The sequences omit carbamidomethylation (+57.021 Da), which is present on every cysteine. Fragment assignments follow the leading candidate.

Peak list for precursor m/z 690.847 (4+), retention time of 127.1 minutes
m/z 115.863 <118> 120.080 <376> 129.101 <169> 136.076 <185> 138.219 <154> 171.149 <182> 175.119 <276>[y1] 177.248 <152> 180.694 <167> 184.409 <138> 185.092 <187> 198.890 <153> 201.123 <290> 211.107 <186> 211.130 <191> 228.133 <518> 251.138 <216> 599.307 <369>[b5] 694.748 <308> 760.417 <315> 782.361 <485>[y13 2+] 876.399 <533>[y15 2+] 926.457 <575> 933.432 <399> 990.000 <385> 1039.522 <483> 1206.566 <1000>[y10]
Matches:
1. ELQDIIAILGMDELSDEDKQTVER: very likely
Backbone bonds with an ion: 5 of 23
Source protein: ATP synthase subunit beta (atpD, P63679)
Position in protein: 376-399
Order not fixed by the main ion series: E1-I5, I6-L9, G10-M11, D12-L14, S15-E23

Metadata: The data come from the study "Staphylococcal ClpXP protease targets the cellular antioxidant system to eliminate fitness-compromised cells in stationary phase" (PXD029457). Taxonomy: Staphylococcus aureus. The protease used was trypsin. Acquired on Orbitrap Fusion Lumos.